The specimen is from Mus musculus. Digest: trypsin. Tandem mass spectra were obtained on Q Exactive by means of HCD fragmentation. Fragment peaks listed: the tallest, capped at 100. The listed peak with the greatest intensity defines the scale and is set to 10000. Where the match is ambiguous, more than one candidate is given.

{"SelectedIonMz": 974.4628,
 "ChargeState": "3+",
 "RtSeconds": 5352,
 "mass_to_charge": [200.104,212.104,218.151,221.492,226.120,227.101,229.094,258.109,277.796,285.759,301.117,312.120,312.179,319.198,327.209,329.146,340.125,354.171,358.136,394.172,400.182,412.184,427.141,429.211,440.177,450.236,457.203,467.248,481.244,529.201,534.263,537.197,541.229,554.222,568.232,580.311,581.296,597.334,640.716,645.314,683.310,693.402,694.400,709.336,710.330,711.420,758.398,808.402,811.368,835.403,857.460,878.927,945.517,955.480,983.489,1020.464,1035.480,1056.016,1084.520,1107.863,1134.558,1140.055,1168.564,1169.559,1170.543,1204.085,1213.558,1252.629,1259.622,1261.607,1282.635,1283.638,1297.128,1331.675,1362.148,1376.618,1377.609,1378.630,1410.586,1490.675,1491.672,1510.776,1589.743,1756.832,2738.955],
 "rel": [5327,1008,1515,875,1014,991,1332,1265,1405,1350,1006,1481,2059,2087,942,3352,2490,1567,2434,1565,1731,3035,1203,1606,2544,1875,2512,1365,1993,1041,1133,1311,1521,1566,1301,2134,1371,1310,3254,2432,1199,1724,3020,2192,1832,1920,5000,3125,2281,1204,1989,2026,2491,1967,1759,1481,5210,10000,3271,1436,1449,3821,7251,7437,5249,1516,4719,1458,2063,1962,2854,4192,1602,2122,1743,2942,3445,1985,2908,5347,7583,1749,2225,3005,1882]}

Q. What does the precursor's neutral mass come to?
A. 2920.367 Da [(m/z − 1.00728) × 3].

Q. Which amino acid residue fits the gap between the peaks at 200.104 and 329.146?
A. For a gap of 129.042, the match is glutamate (E), with residue mass 129.043.

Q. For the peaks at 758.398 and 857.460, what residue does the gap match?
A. Peak-to-peak difference 99.062; matches valine (V), residue mass 99.068.

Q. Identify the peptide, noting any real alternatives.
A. AQEADAGPAPWASGPNAAC[Carbamidomethyl]ELVLTTMHR (confident)

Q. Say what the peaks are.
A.
m/z 200.104: b_2
m/z 226.120: AGP internal
m/z 258.109: ADA internal
m/z 312.120: b_3-NH3
m/z 312.179: y_2
m/z 329.146: b_3
m/z 400.182: b_4
m/z 568.232: b_6-H2O
m/z 645.314: y_5
m/z 758.398: y_6
m/z 811.368: b_9
m/z 835.403: y_15 2+
m/z 857.460: y_7
m/z 878.927: y_16 2+
m/z 1056.016: y_19 2+
m/z 1140.055: y_21 2+
m/z 1168.564: y_22 2+
m/z 1204.085: y_23 2+
m/z 1259.622: y_10
m/z 1261.607: y_24 2+
m/z 1297.128: y_25 2+
m/z 1756.832: y_16

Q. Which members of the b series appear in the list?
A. b2, b3, b4 and b9.